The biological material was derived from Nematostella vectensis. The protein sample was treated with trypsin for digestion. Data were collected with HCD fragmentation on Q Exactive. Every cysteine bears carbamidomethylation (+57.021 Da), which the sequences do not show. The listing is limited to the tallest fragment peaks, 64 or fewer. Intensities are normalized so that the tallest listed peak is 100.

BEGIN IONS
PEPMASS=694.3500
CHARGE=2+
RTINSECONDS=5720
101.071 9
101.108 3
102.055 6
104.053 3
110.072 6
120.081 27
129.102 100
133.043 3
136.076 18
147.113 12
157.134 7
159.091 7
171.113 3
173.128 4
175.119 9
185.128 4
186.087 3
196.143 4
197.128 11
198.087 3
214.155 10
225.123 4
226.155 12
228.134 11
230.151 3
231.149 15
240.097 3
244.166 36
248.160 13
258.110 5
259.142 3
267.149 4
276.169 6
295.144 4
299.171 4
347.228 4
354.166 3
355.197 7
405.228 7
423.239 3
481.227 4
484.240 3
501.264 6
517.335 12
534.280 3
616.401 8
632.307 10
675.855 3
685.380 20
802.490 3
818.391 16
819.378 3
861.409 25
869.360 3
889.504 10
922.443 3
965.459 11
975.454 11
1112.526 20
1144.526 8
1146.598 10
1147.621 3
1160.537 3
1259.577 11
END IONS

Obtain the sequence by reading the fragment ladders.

The 2+ precursor ion, m/z 694.3500, has neutral mass 1386.685 Da.

The y ions, taken from the C-terminus, build up from water plus a proton (19.018):
y1 147.113: +128.095 = K
y2 244.166: +97.053 = P
y4 501.264: +257.098 = a gap (could be A + W, or C(+57.02) + P, or E + Q, in either order)
y5 632.307: +131.043 = M
y6 818.391: +186.084 = W
y7 965.459: +147.068 = F
y8 1112.526: +147.067 = F
y9 1259.577: +147.051 = F
Gap from the last y ion to MH+: 128.12 = K

With a proton (1.007) as the starting point, the b ladder from the N-terminus reads:
b2 276.169: +275.162 = a gap (could be F + K, in either order)
b3 423.239: +147.070 = F
b? 1144.526: +721.287 = an open gap
Spacing between the final b ion and MH+ minus water: 225.16 = a gap (could be K + P, in either order)

These steps get as far as KFFFWM{257.098}PK, leaving the gaps open.

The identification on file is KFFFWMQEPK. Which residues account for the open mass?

257.098 = QE (calculated 257.101)
Whole peptide: calculated 1386.679 Da, measured 1386.685.

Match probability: 99%
Peak annotations: 101.071 imm(Q); 101.108 a1; 102.055 imm(E); 104.053 imm(M); 120.081 imm(F); 129.102 y1-H2O; 147.113 y1; 159.091 imm(W); 226.155 y2-H2O; 244.166 y2; 259.142 b2-NH3; 276.169 b2; 355.197 y3-H2O; 405.228 b3-H2O; 423.239 b3; 481.227 internal-FFW; 484.240 y4-NH3; 501.264 y4; 632.307 y5; 818.391 y6; 965.459 y7; 1112.526 y8; 1144.526 b8; 1259.577 y9